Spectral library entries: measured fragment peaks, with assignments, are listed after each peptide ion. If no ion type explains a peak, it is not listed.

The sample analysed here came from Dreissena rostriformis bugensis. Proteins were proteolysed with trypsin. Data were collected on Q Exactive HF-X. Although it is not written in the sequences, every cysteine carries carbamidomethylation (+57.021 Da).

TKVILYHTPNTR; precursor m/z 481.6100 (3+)
110.072 100 Imm-H
136.076 93 Imm-Y
175.119 49 y1
212.140 13 b2-H2O
230.151 24 b2
326.244 16 int. VIL
329.219 11 b3
354.184 22 y6-H2O++
363.187 21 y6++
435.714 21 y7-H2O++
487.262 56 y4
548.796 12 y9-H2O++
557.803 14 y9++
588.310 49 y5
626.332 47 b11-NH3++
707.357 12 y6-H2O
725.366 35 y6
888.424 28 y7
Match probability: 0.99

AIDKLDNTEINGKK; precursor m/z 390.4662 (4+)
102.055 31 Imm-E
129.102 100 y1-H2O
130.087 17 y1-NH3
147.113 32 y1
157.134 98 a2
185.128 13 b2
275.208 9 y2
285.158 8 int. ING
332.232 16 y3
357.214 10 int. IDK
429.246 13 y4-NH3
446.273 42 y4
472.242 13 int. DKLD
559.356 42 y5
679.353 11 y12-NH3++
688.400 15 y6
Match probability: 0.99

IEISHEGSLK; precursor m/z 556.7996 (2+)
102.055 12 Imm-E
110.072 31 Imm-H
129.102 98 y1-H2O
130.086 32 y1-NH3
147.113 57 y1
173.128 8 int. IS-CO
183.113 20 int. IS-H2O
201.123 8 int. IS
215.139 96 a2
225.099 9 int. SH
243.134 100 b2
258.145 10 y5-H2O++
335.679 12 y6++
379.197 21 y7++
404.251 20 y4
435.738 26 y8++
491.253 28 y9-H2O++
500.262 13 y9++
533.290 31 y5
652.338 9 y6-H2O
670.350 31 y6
757.384 75 y7
835.395 11 b8-H2O
852.457 8 y8-H2O
853.412 10 b8
870.469 79 y8
981.509 9 y9-H2O
999.510 32 y9
Match probability: 0.99

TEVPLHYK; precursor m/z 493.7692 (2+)
102.055 10 Imm-E
110.072 52 Imm-H
129.102 100 y1-H2O
130.087 17 y1-NH3
136.076 26 Imm-Y
147.113 33 y1
203.102 35 a2
213.087 6 b2-H2O
231.097 61 b2
329.187 6 y5++
447.227 13 y3
657.371 33 y5
756.432 9 y6
Match probability: 0.90